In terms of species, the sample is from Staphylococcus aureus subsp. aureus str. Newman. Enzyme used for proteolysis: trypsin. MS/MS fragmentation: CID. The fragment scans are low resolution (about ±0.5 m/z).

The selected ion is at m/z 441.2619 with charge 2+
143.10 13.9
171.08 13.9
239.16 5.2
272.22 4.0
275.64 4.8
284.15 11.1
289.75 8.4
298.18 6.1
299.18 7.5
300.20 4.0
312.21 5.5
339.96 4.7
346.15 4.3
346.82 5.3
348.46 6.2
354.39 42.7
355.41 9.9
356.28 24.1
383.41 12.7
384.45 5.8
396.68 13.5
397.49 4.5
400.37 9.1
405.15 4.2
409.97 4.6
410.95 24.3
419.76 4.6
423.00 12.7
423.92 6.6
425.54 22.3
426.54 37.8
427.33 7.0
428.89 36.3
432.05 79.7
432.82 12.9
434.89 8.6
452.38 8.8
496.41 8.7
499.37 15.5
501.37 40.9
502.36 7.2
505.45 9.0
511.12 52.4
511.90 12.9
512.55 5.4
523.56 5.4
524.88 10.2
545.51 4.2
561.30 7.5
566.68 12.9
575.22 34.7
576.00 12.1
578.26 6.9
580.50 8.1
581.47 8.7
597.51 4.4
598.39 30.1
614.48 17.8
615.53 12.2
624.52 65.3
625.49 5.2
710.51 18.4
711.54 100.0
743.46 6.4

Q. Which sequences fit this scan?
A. AVLVETNK[Label:13C(6)15N(2)]
Confidence: 0.90

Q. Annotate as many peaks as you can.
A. 143.10 a2 | 171.08 b2 | 284.15 b3 | 356.28 y6++ | 383.41 b4 | 432.05 prec-H2O++ | 499.37 y4 | 512.55 b5 | 581.47 y5-NH3 | 598.39 y5 | 710.51 b7-NH3 | 711.54 y6

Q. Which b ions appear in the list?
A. b2, b3, b4 and b5.

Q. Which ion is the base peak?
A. m/z 711.54 corresponds to y6, i.e. the last 6 residues (LVETNK), charge 1+.

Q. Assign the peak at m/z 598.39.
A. At m/z 598.39: y5, corresponding to the last 5 residues (VETNK), charge 1+.